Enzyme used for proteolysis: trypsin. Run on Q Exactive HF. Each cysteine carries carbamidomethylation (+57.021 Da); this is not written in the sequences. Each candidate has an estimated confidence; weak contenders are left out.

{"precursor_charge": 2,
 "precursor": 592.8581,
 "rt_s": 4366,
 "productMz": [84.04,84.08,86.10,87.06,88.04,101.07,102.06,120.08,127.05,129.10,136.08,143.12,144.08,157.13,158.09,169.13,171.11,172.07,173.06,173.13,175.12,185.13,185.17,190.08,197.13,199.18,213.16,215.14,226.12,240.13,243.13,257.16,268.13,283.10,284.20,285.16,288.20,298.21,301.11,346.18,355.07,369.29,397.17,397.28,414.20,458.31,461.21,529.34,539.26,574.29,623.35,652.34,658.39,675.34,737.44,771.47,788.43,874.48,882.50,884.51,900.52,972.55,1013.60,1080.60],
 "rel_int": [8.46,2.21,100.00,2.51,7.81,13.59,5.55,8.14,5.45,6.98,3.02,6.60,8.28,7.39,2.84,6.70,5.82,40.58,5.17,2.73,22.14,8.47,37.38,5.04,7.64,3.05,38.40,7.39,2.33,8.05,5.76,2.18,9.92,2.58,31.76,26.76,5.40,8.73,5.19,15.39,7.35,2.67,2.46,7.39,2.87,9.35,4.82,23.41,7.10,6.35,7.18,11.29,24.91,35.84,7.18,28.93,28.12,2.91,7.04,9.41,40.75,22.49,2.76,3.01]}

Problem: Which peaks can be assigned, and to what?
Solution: y(1) +R (175.12), y(3) +NG (346.18), y(4) +D (461.21), y(5) +L (574.29), y(6) +T (675.34), y(7) +I (788.43), y(9) +AL (972.55), b(2) +VL (213.16), b(3) +A (284.20), b(4) +L (397.28), y(1)-NH3 (158.09), a(2) (185.17), a(4) (369.29), internal LA-CO (157.13), internal LA (185.13), internal IT-H2O (197.13), internal IT (215.14), internal LAL (298.21), imm. L/I (86.10), imm. N (87.06), imm. D (88.04)

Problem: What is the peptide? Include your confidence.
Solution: VLALITLDNGR (prob. 90%)
Apparently also in the isolation window: NGLELEAGLLR (2+), giving b(2) (172.07), b(3) (285.16), y(2) (288.20), b(4) (414.20), y(4) (458.31), y(5) (529.34), y(6) (658.39), y(7) (771.47), y(8) (900.52), y(9) (1013.60)